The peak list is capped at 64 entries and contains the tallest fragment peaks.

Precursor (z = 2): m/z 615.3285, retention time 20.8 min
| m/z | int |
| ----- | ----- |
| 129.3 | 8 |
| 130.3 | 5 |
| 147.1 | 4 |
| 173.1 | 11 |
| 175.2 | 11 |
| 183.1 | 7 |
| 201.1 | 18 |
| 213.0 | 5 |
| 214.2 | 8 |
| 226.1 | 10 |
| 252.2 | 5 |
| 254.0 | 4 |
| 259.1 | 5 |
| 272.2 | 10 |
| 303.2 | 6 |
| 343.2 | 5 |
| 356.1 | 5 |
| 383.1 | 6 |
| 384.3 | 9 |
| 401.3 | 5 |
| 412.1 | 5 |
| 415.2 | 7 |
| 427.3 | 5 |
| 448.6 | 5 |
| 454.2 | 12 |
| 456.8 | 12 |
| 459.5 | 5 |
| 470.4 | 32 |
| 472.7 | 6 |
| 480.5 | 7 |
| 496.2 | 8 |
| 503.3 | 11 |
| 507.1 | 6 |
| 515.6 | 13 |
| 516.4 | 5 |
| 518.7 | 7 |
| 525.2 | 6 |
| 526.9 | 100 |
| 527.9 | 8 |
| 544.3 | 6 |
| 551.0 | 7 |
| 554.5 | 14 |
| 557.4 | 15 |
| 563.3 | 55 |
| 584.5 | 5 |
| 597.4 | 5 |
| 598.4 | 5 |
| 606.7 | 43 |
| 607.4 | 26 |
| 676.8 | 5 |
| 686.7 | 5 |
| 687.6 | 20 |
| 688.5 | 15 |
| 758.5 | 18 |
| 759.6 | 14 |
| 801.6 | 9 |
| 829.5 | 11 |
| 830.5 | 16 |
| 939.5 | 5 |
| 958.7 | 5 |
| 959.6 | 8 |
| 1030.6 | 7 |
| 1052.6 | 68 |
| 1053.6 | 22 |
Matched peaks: 147.1 is y1 +K, 303.2 is y2 +R, 503.3 is y4 +AE, 687.6 is y6 +AL, 758.5 is y7 +A, 829.5 is y8 +A, 958.7 is y9 +E, 515.6 is y10(2+) +A, 551.0 is y11(2+) +A, 201.1 is b2 +EA, 272.2 is b3 +A, 401.3 is b4 +E, 183.1 is b2-H2O, 383.1 is b4-H2O, 454.2 is b5-H2O, 525.2 is b6-H2O, 173.1 is a2, 606.7 is precursor-H2O(2+)
Call: EAAEAAALAERK - very high, 99%
Modifications: none
Formula: C51H88N16O19
Monoisotopic mass: 1228.6412 Da
Mass error: +1.0 ppm
Explained intensity: 26%
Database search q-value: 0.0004
From protein: Uncharacterized protein (KEC54_22240, A0A1P8QPV4)
Location: 89-100
Species: Methylorubrum extorquens

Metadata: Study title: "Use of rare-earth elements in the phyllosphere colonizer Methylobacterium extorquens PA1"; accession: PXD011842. Derived from Methylorubrum extorquens PA1. Recorded for this sample: strain: PA1; material: bacterial cells. The protease used was trypsin. Tandem mass spectra were obtained on Orbitrap Fusion by means of HCD fragmentation. Fragments were measured at unit resolution, so match them within 0.5 m/z.